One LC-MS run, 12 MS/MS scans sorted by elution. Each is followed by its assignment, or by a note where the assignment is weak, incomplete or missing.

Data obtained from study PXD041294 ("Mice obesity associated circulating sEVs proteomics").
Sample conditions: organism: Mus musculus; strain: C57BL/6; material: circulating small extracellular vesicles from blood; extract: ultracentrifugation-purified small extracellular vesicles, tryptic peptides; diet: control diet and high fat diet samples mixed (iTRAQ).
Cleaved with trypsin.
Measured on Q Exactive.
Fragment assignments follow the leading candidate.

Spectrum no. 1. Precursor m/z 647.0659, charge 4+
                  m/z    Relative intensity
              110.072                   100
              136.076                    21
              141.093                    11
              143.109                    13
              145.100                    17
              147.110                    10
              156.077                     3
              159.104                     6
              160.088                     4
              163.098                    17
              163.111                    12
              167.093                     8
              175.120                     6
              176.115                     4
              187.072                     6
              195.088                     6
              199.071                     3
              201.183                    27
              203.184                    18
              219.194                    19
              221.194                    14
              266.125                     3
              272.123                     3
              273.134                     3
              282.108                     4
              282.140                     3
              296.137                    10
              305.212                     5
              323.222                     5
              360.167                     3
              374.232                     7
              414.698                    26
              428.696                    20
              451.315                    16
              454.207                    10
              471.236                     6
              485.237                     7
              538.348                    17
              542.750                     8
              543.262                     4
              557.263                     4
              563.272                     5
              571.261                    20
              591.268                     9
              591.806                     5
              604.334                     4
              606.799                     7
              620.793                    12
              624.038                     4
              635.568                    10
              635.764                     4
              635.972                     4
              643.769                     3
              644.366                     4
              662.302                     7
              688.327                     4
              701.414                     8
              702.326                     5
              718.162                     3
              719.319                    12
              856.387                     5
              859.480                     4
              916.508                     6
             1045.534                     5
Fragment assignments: imm H (110.072); imm Y (136.076); int(GH-28) (167.093); int(Q[+0.9840]G) (187.072); int(GH) (195.088); int(HAG) (266.125); int(N[+0.9840]GV) (272.123); b2(2+) (296.137); whole tag (305.212); b4(2+) (360.167); b5(2+) (428.696); y1 (451.315); b1 (454.207); b6(2+) (485.237); y2 (538.348); b7(2+) (542.750); b12(3+) (557.263); a2 (563.272); b8(2+) (571.261); b2 (591.268); y8(2+) (591.806); b9(2+) (620.793); b3 (662.302); y3 (701.414); b10(2+) (702.326); b4 (719.319); b5 (856.387); y5 (859.480); y6 (916.508); y7 (1045.534)
Leading candidate: [+304.2054]-C[+45.9877]HAGHLN[+0.9840]GVYHQ[+0.9840]GGTYSK[+304.2054]
Probability correct: 90%

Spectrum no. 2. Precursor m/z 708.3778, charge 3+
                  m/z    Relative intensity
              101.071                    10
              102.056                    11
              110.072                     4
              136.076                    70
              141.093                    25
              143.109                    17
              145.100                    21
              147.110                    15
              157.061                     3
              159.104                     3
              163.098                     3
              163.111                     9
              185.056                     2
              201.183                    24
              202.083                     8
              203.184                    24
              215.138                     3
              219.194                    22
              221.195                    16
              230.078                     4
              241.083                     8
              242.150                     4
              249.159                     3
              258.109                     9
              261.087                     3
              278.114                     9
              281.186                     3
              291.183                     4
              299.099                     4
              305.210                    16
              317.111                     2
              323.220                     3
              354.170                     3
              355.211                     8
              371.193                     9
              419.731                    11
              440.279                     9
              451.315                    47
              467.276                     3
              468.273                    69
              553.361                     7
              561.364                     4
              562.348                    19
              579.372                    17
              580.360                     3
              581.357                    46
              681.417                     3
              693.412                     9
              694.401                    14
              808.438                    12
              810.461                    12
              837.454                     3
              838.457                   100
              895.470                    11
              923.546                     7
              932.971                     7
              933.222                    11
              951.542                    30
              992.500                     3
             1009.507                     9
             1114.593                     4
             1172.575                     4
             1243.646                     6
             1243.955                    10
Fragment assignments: imm Q (101.071); imm E (102.056); imm Y (136.076); int(NS) (202.083); int(LQ) (242.150); int(YN) (278.114); whole tag (305.210); int(LQE) (371.193); a1 (440.279); y1 (451.315); b1 (468.273); a2 (553.361); y2-18 (561.364); y2-17 (562.348); y2 (579.372); b2 (581.357); a3 (681.417); y3 (694.401); y4 (808.438); a4 (810.461); b4 (838.457); y5 (895.470); a5 (923.546); b5 (951.542); y6-17 (992.500); y6 (1009.507); b6 (1114.593); y7 (1172.575)
Leading candidate: (itraq8)-YLQEIYNSNN(deam)QK(itraq8)
Probability correct: 85%
Not ruled out: (itraq8)-YLQEIYNSN(deam)NQK(itraq8) (15%)
The peaks do not settle the modification site.
Modifications: an iTRAQ 8-plex tag on the N-terminus, deamidation on N10 and an iTRAQ 8-plex tag on K12
Matched intensity: 64%
Residues the ladder does not order: Q3-E4

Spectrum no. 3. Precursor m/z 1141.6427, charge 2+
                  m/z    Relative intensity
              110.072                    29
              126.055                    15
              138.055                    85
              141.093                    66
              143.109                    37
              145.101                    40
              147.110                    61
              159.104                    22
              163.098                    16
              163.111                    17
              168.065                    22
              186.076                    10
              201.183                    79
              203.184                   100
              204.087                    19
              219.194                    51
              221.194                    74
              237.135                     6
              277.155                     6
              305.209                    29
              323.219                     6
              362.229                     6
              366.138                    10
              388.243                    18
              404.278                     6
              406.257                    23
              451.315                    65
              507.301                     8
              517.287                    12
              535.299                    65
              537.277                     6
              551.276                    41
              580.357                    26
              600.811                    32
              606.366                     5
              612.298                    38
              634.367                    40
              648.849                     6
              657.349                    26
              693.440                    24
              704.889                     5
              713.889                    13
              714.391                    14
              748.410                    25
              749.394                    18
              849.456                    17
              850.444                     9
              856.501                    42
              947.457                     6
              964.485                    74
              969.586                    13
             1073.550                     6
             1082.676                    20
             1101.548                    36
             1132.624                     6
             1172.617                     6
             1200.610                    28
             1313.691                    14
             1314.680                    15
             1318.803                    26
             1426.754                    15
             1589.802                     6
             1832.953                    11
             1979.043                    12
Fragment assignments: imm H (110.072); int(HV) (237.135); int(IY) (277.155); whole tag (305.209); b1 (406.257); y1 (451.315); a2 (507.301); b2-18 (517.287); b2 (535.299); b7(2+) (551.276); y2 (580.357); b8(2+) (600.811); a3 (606.366); b3 (634.367); b9(2+) (657.349); y3 (693.440); b10-18(2+) (704.889); b10(2+) (713.889); b10(2+) M+1 (714.391); b4 (748.410); b5 (849.456); y4 (856.501); b6-17 (947.457); b6 (964.485); y5 (969.586); a7 (1073.550); y6 (1082.676); b7 (1101.548); parent-18(2+) (1132.624); a8 (1172.617); b8 (1200.610); b9 (1313.691); y8 (1318.803)
Leading candidate: (itraq8)-TEVNTN(deam)HVLIYIEK(itraq8)
Probability correct: 85%
Not ruled out: (itraq8)-TEVN(deam)TNHVLIYIEK(itraq8) (10%)
The peaks do not settle the modification site.
Modifications: an iTRAQ 8-plex tag on the N-terminus, deamidation on N6 and an iTRAQ 8-plex tag on K14
Matched intensity: 47%
Residues the ladder does not order: none

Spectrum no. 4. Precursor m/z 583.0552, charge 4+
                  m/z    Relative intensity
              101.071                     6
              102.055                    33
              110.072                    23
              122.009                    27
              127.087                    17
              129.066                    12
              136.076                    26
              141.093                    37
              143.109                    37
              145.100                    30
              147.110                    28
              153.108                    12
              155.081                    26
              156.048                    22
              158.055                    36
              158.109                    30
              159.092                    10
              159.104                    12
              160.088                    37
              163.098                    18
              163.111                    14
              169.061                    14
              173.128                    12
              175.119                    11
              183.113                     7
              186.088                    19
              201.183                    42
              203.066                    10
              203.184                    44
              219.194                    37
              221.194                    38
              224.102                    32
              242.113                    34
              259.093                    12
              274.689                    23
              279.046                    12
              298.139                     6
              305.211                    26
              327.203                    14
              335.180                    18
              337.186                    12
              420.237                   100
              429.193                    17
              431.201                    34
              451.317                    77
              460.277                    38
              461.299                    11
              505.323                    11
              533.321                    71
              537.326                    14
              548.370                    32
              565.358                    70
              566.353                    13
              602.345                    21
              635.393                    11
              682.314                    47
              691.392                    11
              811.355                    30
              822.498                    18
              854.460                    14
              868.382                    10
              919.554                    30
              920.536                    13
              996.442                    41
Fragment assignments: imm Q (101.071); imm E (102.055); int(PGS-18) (224.102); int(PGS) (242.113); whole tag (305.211); b1 (420.237); y1 (451.317); y6(2+) (460.277); a2 (505.323); b2 (533.321); y2 (565.358); b3 (682.314); b4 (811.355); y5 (822.498); b5 (868.382); y6 (919.554); b6 (996.442)
Leading candidate: [+304.2054]-DIC[+45.9877]EGQVN[+0.9840]SLPGSINK[+304.2054]
Probability correct: 70%
Not ruled out: [+304.2054]-DIC[+45.9877]EGQVNSLPGSINK[+304.2054] as its M+1 isotope (20%)
A deamidated peptide is hard to tell from a heavier isotope of the unmodified one.

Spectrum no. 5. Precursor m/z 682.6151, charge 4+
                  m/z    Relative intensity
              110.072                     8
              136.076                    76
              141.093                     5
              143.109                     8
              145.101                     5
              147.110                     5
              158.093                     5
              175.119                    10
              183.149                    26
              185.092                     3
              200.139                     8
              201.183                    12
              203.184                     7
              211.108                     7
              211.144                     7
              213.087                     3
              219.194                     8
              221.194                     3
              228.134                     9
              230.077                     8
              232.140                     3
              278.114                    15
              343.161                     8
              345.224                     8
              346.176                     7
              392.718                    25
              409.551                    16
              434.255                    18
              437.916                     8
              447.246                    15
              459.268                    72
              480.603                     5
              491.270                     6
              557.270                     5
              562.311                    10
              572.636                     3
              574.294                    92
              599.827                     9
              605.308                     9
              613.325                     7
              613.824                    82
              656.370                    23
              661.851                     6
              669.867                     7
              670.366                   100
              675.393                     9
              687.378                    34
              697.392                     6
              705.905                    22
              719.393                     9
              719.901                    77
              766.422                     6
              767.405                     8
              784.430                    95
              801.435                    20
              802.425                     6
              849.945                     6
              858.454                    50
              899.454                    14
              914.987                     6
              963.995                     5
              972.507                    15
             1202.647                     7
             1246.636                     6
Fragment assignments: imm H (110.072); imm Y (136.076); y1-17 (158.093); y1 (175.119); int(PL-28) (183.149); int(DP-28) (185.092); int(NL-28) (200.139); int(PL) (211.144); int(DP) (213.087); int(NL) (228.134); int(N(deam)N) (230.077); y2 (232.140); int(YN) (278.114); int(NLD) (343.161); y3 (345.224); y7(2+) (392.718); b8(3+) (409.551); b1 (434.255); b9(3+) (447.246); y4 (459.268); b2 (491.270); y5-17 (557.270); b3 (562.311); b12(3+) (572.636); y5 (574.294); b8-17(2+) (605.308); b8(2+) (613.824); b9-17(2+) (661.851); b9(2+) (670.366); b4 (675.393); y6 (687.378); b10(2+) (719.901); y7-17 (767.405); y7 (784.430); b11(2+) (801.435); b12-17(2+) (849.945); b12(2+) (858.454); y8 (899.454); b13(2+) (914.987); b14-17(2+) (963.995); b14(2+) (972.507)
Leading candidate: (itraq8)-EGAIHREELVYNLDPLN(deam)NLGR
Probability correct: 95%
Modifications: an iTRAQ 8-plex tag on the N-terminus and deamidation on N17
Matched intensity: 84%
Residues the ladder does not order: H5-E8

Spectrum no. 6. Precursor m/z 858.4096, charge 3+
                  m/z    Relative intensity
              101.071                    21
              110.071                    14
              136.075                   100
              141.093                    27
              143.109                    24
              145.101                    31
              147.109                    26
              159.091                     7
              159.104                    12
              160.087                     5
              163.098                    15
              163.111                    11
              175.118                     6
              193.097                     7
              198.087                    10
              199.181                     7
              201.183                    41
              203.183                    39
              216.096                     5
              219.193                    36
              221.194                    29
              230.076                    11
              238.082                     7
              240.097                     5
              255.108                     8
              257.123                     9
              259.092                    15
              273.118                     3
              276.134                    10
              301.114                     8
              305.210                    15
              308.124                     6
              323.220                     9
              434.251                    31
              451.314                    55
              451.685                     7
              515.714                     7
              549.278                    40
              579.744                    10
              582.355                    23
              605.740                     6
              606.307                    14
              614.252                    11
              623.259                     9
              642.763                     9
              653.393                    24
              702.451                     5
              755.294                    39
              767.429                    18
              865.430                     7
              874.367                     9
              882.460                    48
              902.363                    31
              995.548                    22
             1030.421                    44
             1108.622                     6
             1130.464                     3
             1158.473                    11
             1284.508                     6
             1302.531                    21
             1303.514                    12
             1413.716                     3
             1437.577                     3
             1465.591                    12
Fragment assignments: imm Q (101.071); imm Y (136.075); int(QS-18) (198.087); int(QS) (216.096); int(N[+0.9840]N) (230.076); int(QSG-18) (255.108); int(QQ) (257.123); int(QSG) (273.118); int(FQ) (276.134); int(N[+0.9840]NA) (301.114); whole tag (305.210); int(SGY) (308.124); b1 (434.251); y1 (451.314); b2 (549.278); y2 (582.355); y3 (653.393); b4 (755.294); y4 (767.429); y5-17 (865.430); a5 (874.367); y5 (882.460); b5 (902.363); y6 (995.548); b6 (1030.421); y7 (1108.622); b7 (1158.473); b9-18 (1284.508); b9 (1302.531); b10 (1465.591)
Leading candidate: [+304.2054]-EN[+0.9840]GC[+45.9877]FQQSGYLLN[+0.9840]NAMK[+304.2054]
Probability correct: 85%

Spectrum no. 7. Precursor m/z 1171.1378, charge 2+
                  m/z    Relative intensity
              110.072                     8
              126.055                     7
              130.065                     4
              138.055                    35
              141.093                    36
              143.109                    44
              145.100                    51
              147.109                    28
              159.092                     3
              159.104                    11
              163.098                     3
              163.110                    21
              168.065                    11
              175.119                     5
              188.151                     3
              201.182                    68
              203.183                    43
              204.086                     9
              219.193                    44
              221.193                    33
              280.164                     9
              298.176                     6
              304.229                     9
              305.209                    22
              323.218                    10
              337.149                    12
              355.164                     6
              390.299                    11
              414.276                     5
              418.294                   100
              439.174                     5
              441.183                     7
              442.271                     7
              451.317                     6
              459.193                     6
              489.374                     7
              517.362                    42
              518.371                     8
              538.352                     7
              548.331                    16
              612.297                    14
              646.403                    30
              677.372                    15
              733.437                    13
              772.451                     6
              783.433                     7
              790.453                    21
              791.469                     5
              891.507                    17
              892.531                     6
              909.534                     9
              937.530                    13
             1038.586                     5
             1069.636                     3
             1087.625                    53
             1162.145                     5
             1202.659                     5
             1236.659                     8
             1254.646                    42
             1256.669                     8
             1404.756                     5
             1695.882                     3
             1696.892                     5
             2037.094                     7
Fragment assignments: int(PVT-18) (280.164); int(PVT) (298.176); whole tag (305.209); a1 (390.299); b1 (418.294); y1 (451.317); a2 (489.374); b2 (517.362); y2 (548.331); b3 (646.403); y3 (677.372); b4 (733.437); b5-18 (772.451); b5 (790.453); y5 (891.507); a6 (909.534); b6 (937.530); b7 (1038.586); y7-18 (1069.636); y7 (1087.625); parent-18(2+) (1162.145); y8 (1202.659); b9-18 (1236.659); b9 (1254.646); y10 (1404.756); y13 (1695.882); y13 M+1 (1696.892)
Leading candidate: (itraq8)-LVESGFTTDPVTIEN(-nh3)K(itraq8)
Probability correct: 75%

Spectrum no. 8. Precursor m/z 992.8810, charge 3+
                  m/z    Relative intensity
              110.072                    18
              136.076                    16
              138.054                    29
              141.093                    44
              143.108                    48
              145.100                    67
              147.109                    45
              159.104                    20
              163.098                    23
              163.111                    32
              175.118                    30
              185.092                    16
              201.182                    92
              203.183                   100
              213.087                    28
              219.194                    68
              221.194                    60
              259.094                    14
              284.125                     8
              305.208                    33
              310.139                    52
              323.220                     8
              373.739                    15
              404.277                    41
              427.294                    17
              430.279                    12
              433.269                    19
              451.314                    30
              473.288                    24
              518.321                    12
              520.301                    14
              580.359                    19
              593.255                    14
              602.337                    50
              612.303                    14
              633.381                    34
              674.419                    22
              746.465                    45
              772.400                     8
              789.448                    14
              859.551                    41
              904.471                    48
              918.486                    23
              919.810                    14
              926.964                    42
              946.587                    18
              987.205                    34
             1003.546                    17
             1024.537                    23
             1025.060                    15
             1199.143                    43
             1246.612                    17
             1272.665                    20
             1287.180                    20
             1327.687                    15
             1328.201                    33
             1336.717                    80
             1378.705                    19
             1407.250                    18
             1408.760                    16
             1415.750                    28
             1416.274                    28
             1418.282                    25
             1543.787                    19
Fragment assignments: -
Leading candidate: unidentified

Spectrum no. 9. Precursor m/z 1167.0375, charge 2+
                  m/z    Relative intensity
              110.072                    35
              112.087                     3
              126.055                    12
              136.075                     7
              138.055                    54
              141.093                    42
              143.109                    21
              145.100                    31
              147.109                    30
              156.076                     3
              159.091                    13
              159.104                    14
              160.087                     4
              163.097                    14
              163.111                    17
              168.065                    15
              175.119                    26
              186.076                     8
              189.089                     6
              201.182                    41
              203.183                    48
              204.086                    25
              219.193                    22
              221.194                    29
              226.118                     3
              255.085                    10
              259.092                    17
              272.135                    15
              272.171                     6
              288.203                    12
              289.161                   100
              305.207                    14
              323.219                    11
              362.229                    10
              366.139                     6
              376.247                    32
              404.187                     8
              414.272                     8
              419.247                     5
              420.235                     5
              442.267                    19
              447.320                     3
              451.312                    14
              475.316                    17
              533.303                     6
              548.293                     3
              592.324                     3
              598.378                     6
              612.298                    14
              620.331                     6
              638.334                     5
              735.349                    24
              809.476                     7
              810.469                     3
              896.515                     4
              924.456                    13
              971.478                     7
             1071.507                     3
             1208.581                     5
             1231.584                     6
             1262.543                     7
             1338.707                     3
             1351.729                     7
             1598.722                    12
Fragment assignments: imm H (110.072); imm R-17 (112.087); imm Y (136.075); y1 (175.119); y2-17 (272.135); y2 (289.161); b1 (362.229); y3 (404.187); b2 (419.247); b3 (533.303); b4 (620.331); b5 (735.349); y7 (924.456); y8 (1071.507); y9 (1208.581); b10 (1262.543); y13 (1598.722)
Leading candidate: [+304.2054]-GGNSN[+0.9840]GALC[+45.9877]HFPFLYN[+0.9840]NR
Probability correct: 90%

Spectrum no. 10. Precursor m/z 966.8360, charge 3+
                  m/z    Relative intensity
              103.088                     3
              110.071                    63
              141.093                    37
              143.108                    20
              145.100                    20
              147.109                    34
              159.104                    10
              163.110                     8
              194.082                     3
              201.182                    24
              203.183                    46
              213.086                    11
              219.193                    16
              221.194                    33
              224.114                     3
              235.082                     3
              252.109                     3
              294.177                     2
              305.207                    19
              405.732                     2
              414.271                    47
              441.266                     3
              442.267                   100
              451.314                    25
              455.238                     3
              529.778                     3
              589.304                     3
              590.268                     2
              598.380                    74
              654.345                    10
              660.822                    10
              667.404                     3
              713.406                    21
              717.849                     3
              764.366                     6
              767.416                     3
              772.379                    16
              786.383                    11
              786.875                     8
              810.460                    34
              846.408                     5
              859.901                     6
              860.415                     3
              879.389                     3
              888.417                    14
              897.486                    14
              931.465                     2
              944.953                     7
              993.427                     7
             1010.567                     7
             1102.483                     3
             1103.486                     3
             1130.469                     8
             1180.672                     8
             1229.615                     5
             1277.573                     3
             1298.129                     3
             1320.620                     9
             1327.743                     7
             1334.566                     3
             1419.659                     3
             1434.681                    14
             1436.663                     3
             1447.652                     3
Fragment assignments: imm H (110.071); int(PD) (213.086); int(NH-28) (224.114); int(NH) (252.109); whole tag (305.207); y4(2+) (405.732); a1 (414.271); b1 (442.267); y1 (451.314); int(HFGL) (455.238); b7(2+) (529.778); y2 (598.380); b3 (654.345); b9(2+) (660.822); y3 (713.406); b10(2+) (717.849); y4 (810.460); b12(2+) (859.901); b13(2+) (888.417); y5 (897.486); b14(2+) (944.953); y6 (1010.567); y8 (1180.672); y9 (1327.743); b10 (1434.681)
Leading candidate: (itraq8)-HPDLSGFFDNHFGLISPN(deam)FK(itraq8)
Probability correct: 99%
Modifications: an iTRAQ 8-plex tag on the N-terminus, deamidation on N18 and an iTRAQ 8-plex tag on K20
Matched intensity: 57%
Residues the ladder does not order: P2-D3, L4-F7, F8-D9

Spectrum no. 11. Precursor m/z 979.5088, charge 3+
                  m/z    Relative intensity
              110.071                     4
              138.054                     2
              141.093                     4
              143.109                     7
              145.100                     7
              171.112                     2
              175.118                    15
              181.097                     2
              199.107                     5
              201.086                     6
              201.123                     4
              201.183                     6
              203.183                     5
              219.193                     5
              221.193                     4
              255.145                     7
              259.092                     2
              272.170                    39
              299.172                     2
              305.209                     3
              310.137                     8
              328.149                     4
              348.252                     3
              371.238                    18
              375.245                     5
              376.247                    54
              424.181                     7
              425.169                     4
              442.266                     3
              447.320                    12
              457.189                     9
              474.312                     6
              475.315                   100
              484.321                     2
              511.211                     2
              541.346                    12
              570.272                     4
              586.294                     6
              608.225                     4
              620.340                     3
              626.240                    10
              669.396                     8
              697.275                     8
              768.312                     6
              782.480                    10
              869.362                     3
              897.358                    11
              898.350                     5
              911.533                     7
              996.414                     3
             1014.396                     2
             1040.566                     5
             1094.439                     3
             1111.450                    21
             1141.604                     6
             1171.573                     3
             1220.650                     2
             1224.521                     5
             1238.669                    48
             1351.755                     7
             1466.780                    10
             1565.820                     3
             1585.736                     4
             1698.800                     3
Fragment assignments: int(GL) (171.112); y1 (175.118); int(PT-18) (181.097); int(PT) (199.107); int(AE) (201.086); y2-17 (255.145); int(EE) (259.092); y2 (272.170); int(LQG) (299.172); whole tag (305.209); int(PTE-18) (310.137); int(PTE) (328.149); a1 (348.252); y3 (371.238); b1 (376.247); int(PPNN(deam)) (424.181); a2 (447.320); int(PTEE) (457.189); b2 (475.315); y4 (484.321); int(PPNN(deam)S) (511.211); y5 (541.346); int(PTEEL) (570.272); int(PPNN(deam)SN(deam)) (626.240); y6 (669.396); y7 (782.480); y8 (911.533); y9 (1040.566); y10 (1141.604); b9 (1171.573); y11-18 (1220.650); y11 (1238.669); y12 (1351.755); y13 (1466.780); y14 (1565.820); b13 (1585.736)
Leading candidate: (itraq8)-AVPPNN(deam)SN(deam)AAEVDLPTEELQGLVPR
Probability correct: 35%
Not ruled out: (itraq8)-AVPPN(deam)N(deam)SNAAEVDLPTEELQGLVPR (30%); (itraq8)-AVPPN(deam)NSN(deam)AAEVDLPTEELQGLVPR (30%)
The peaks do not settle the modification site.

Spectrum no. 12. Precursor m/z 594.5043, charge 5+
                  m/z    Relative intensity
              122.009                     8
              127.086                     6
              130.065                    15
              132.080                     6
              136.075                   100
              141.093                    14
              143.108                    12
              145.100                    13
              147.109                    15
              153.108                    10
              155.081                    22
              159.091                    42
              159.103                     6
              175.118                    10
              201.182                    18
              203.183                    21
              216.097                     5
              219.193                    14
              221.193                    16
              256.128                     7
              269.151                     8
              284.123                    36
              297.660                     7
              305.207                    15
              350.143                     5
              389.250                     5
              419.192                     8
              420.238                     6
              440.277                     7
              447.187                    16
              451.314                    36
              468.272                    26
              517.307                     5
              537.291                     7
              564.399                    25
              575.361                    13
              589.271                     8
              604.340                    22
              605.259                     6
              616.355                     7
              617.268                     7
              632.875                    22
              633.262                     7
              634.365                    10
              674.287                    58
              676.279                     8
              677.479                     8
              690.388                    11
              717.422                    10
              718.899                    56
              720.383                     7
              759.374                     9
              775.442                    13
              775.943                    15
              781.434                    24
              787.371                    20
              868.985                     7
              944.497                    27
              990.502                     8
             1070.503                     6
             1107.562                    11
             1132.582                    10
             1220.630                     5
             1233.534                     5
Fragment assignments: int(PG-28) (127.086); imm Y (136.075); int(PG) (155.081); imm W (159.091); y1 (175.118); int(SQ) (216.097); int(PGE) (284.123); y3 (389.250); a1 (440.277); int(PGEY) (447.187); b1 (468.272); y4 (517.307); y7(2+) (575.361); a2 (589.271); y5 (604.340); b2 (617.268); y8(2+) (632.875); int(PGEYW) (633.262); b3 (674.287); y9(2+) (690.388); y6 (717.422); y10(2+) (718.899); int(GN[+0.9840]DK[+304.2054]) (720.383); a4 (759.374); y11(2+) (775.442); y11(2+) M+1 (775.943); b4 (787.371); b7 (1070.503); b8 (1233.534)
Leading candidate: [+304.2054]-YC[+45.9877]GLPGEYWLGN[+0.9840]DK[+304.2054]ISQLTR
Probability correct: 90%